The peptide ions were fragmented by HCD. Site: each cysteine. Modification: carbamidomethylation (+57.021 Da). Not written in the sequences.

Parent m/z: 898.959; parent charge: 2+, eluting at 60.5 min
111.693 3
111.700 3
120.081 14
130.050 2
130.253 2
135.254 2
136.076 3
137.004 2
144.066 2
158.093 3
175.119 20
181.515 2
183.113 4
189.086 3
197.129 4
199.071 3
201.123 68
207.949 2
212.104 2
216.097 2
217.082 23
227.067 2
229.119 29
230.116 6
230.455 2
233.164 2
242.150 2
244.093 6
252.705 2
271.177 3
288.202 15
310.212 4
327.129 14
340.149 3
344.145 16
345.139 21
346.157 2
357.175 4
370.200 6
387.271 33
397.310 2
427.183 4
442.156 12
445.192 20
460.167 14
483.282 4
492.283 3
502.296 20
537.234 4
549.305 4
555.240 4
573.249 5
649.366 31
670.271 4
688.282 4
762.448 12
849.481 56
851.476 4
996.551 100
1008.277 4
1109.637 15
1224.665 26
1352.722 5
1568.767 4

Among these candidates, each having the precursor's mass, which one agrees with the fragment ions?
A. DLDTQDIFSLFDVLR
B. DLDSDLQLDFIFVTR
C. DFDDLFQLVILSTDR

DLDTQDIFSLFDVLR, listed as A.

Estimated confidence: 99%
Fragment assignments: 996.55 = y8, 201.12 = a2, 849.48 = y7, 387.27 = y3, 649.37 = y5, 229.12 = b2, 1224.67 = y10, 217.08 = int(DT), 345.14 = int(DTQ), 175.12 = y1, 502.30 = y4, 445.19 = b4, 344.15 = b3, 288.20 = y2, 1109.64 = y9, 327.13 = int(DTQ-H2O), 460.17 = int(DTQD), 120.08 = immonium F, 762.45 = y6, 244.09 = int(QD), 1352.72 = y11, 573.25 = b5, 427.18 = b4-H2O, 688.28 = b6, 357.18 = int(QDI), 555.24 = b5-H2O, 670.27 = b6-H2O, 271.18 = y2-NH3, 199.07 = int(DT-H2O), 158.09 = y1-NH3, 189.09 = int(DT-CO), 216.10 = int(QD-CO)